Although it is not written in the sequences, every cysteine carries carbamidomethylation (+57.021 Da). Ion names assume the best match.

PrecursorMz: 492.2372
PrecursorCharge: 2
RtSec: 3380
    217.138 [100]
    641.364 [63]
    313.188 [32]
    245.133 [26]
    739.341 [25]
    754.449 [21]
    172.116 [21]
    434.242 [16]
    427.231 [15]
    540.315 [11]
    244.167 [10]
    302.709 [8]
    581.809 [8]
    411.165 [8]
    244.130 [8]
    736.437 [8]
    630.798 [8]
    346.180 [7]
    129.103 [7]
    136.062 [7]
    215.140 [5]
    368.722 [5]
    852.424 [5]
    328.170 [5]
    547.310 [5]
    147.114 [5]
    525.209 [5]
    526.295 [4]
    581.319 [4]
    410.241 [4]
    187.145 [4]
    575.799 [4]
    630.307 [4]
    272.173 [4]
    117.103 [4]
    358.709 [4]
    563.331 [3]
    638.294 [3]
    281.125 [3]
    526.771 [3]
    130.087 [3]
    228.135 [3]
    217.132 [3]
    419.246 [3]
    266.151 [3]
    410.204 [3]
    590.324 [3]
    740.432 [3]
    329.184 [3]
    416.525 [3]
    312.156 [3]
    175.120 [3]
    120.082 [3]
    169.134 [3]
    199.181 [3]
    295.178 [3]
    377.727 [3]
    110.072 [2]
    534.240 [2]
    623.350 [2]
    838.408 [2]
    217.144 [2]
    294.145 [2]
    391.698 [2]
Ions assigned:
147.114: y1
411.165: y3
525.209: y4
638.294: y5
739.341: y6
852.424: y7
245.133: b2
346.180: b3
129.103: y1-H2O
130.087: y1-NH3
313.188: y3-H3PO4
427.231: y4-H3PO4
540.315: y5-H3PO4
641.364: y6-H3PO4
754.449: y7-H3PO4
377.727: y7-H3PO4^2
328.170: b3-H2O
217.138: a2
187.145: internal LT-CO
215.140: internal LT
228.135: internal IN
329.184: internal TIN
Possible identities: {"MLTINPS(+79.97)K": "99%"}
Matched intensity: 64%
Backbone bonds with an ion: 6 of 7
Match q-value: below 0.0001
Protein match: Calcium/calmodulin-dependent protein kinase type II subunit alpha (CAMK2A, Q9UQM7)
Location: 251-258
Observed mass: 982.460 Da
Residues the ladder does not order: P6-S7

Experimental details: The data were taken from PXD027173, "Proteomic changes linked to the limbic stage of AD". Species: Homo sapiens. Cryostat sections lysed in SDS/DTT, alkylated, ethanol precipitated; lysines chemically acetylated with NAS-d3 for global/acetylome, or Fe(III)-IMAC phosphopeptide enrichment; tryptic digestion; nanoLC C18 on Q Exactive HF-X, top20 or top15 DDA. Sample details: material: brain tissue, perirhinal cortex; clinical group: Alzheimer's disease (Braak stage III-IV); extract: Fe(III)-IMAC phosphopeptide enrichment. Digestion protease: trypsin. Fragmentation used: HCD.